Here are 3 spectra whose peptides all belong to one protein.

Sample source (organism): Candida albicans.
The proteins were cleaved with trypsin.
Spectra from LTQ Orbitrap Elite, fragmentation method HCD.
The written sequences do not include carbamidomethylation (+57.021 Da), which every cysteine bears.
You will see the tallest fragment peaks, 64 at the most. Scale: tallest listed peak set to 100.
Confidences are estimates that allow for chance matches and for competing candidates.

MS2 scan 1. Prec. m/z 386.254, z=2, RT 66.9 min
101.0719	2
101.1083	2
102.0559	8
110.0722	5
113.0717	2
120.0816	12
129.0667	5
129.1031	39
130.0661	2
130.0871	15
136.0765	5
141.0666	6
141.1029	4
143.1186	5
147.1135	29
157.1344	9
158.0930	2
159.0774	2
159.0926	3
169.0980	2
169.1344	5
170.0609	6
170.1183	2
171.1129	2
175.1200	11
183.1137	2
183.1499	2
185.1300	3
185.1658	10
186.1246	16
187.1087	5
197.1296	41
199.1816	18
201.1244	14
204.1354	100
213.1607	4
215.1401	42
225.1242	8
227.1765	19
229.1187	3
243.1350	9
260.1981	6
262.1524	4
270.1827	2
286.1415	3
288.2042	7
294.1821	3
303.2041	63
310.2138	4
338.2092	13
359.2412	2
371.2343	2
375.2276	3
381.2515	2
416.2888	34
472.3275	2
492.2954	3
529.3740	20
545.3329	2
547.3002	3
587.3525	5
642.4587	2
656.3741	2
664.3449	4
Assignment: ELLLVGK, 0.99
What each peak is:
101.0719	2	unassigned
101.1083	2	Imm-K
102.0559	8	a1
110.0722	5	unassigned
113.0717	2	unassigned
120.0816	12	unassigned
129.0667	5	unassigned
129.1031	39	y1-H2O
130.0661	2	unassigned
130.0871	15	y1-NH3
136.0765	5	unassigned
141.0666	6	unassigned
141.1029	4	unassigned
143.1186	5	unassigned
147.1135	29	y1
157.1344	9	unassigned
158.0930	2	unassigned
159.0774	2	unassigned
159.0926	3	unassigned
169.0980	2	unassigned
169.1344	5	unassigned
170.0609	6	unassigned
170.1183	2	unassigned
171.1129	2	unassigned
175.1200	11	unassigned
183.1137	2	unassigned
183.1499	2	unassigned
185.1300	3	unassigned
185.1658	10	LV-CO internal
186.1246	16	y2-H2O
187.1087	5	y2-NH3
197.1296	41	unassigned
199.1816	18	LL-CO internal
201.1244	14	unassigned
204.1354	100	y2
213.1607	4	LV internal
215.1401	42	a2
225.1242	8	b2-H2O
227.1765	19	LL internal
229.1187	3	unassigned
243.1350	9	b2
260.1981	6	unassigned
262.1524	4	unassigned
270.1827	2	LVG internal
286.1415	3	unassigned
288.2042	7	unassigned
294.1821	3	unassigned
303.2041	63	y3
310.2138	4	unassigned
338.2092	13	b3-H2O
359.2412	2	unassigned
371.2343	2	unassigned
375.2276	3	unassigned
381.2515	2	unassigned
416.2888	34	y4
472.3275	2	unassigned
492.2954	3	unassigned
529.3740	20	y5
545.3329	2	unassigned
547.3002	3	unassigned
587.3525	5	unassigned
642.4587	2	y6
656.3741	2	unassigned
664.3449	4	unassigned

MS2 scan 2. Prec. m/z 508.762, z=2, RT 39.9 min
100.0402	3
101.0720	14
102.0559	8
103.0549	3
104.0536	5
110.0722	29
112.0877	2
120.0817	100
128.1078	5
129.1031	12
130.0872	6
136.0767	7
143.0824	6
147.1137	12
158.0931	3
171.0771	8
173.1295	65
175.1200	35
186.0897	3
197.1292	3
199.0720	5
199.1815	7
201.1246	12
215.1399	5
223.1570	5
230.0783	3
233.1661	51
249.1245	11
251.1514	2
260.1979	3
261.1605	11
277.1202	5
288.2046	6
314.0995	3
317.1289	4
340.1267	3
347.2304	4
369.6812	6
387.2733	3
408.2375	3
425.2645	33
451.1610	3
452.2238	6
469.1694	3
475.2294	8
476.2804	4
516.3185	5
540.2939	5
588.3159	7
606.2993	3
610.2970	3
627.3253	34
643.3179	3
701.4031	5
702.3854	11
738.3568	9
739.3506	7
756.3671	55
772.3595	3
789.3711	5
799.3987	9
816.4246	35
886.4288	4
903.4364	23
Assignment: LFESDHIR, 0.90
What each peak is:
100.0402	3	unassigned
101.0720	14	unassigned
102.0559	8	Imm-E
103.0549	3	unassigned
104.0536	5	unassigned
110.0722	29	Imm-H
112.0877	2	Imm-R-NH3
120.0817	100	Imm-F
128.1078	5	unassigned
129.1031	12	unassigned
130.0872	6	unassigned
136.0767	7	unassigned
143.0824	6	unassigned
147.1137	12	unassigned
158.0931	3	y1-NH3
171.0771	8	unassigned
173.1295	65	unassigned
175.1200	35	y1
186.0897	3	unassigned
197.1292	3	unassigned
199.0720	5	unassigned
199.1815	7	unassigned
201.1246	12	unassigned
215.1399	5	unassigned
223.1570	5	HI-CO internal
230.0783	3	unassigned
233.1661	51	a2
249.1245	11	FE-CO internal
251.1514	2	HI internal
260.1979	3	unassigned
261.1605	11	b2
277.1202	5	FE internal
288.2046	6	y2
314.0995	3	unassigned
317.1289	4	unassigned
340.1267	3	SDH internal
347.2304	4	unassigned
369.6812	6	y6-H2O++
387.2733	3	unassigned
408.2375	3	y3-NH3
425.2645	33	y3
451.1610	3	unassigned
452.2238	6	y7++
469.1694	3	ESDH internal
475.2294	8	unassigned
476.2804	4	unassigned
516.3185	5	unassigned
540.2939	5	y4
588.3159	7	unassigned
606.2993	3	unassigned
610.2970	3	y5-NH3
627.3253	34	y5
643.3179	3	unassigned
701.4031	5	unassigned
702.3854	11	unassigned
738.3568	9	y6-H2O
739.3506	7	unassigned
756.3671	55	y6
772.3595	3	unassigned
789.3711	5	unassigned
799.3987	9	unassigned
816.4246	35	unassigned
886.4288	4	unassigned
903.4364	23	y7
Likely also present: TVNGEELVR (2+, m/z 508.78): b2 = 201.1246, y3 = 387.2733, y4 = 516.3185, y6 = 702.3854, y7 = 816.4246

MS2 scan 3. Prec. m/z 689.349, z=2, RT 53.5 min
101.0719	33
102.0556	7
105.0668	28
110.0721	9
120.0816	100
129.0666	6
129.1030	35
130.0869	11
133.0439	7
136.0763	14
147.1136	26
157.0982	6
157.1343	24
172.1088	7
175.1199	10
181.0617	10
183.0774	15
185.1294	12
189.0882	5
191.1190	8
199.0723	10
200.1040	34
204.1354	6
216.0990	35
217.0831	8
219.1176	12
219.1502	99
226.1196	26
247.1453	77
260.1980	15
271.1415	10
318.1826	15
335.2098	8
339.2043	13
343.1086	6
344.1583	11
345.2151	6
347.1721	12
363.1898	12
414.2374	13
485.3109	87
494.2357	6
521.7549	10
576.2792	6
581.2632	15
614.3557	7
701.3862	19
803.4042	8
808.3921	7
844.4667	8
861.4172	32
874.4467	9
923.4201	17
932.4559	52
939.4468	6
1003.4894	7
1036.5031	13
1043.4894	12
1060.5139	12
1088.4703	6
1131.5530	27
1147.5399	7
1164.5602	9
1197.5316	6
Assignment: VFAQACSEPQLK, 0.99
What each peak is:
101.0719	33	Imm-Q
102.0556	7	Imm-E
105.0668	28	unassigned
110.0721	9	unassigned
120.0816	100	Imm-F
129.0666	6	unassigned
129.1030	35	y1-H2O
130.0869	11	y1-NH3
133.0439	7	Imm-C(cam)
136.0763	14	unassigned
147.1136	26	y1
157.0982	6	unassigned
157.1343	24	unassigned
172.1088	7	AQ-CO internal
175.1199	10	unassigned
181.0617	10	unassigned
183.0774	15	unassigned
185.1294	12	unassigned
189.0882	5	SE-CO internal
191.1190	8	unassigned
199.0723	10	SE-H2O internal
200.1040	34	AQ internal
204.1354	6	unassigned
216.0990	35	unassigned
217.0831	8	SE internal
219.1176	12	unassigned
219.1502	99	a2
226.1196	26	PQ internal
247.1453	77	b2
260.1980	15	y2
271.1415	10	AQA internal
318.1826	15	b3
335.2098	8	unassigned
339.2043	13	PQL internal
343.1086	6	unassigned
344.1583	11	unassigned
345.2151	6	unassigned
347.1721	12	FAQ internal
363.1898	12	unassigned
414.2374	13	unassigned
485.3109	87	y4
494.2357	6	unassigned
521.7549	10	y9-H2O++
576.2792	6	unassigned
581.2632	15	unassigned
614.3557	7	y5
701.3862	19	y6
803.4042	8	unassigned
808.3921	7	unassigned
844.4667	8	unassigned
861.4172	32	y7
874.4467	9	unassigned
923.4201	17	unassigned
932.4559	52	y8
939.4468	6	unassigned
1003.4894	7	unassigned
1036.5031	13	unassigned
1043.4894	12	y9-NH3
1060.5139	12	y9
1088.4703	6	unassigned
1131.5530	27	y10
1147.5399	7	unassigned
1164.5602	9	unassigned
1197.5316	6	unassigned

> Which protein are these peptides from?
Uncharacterized protein (CAALFM_C306050CA, A0A1D8PKI6).

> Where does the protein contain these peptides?
VFAQACSEPQLK (127-138), ELLLVGK (244-250), LFESDHIR (251-258).

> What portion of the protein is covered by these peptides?
Together they cover 27 out of 291 residues (9%).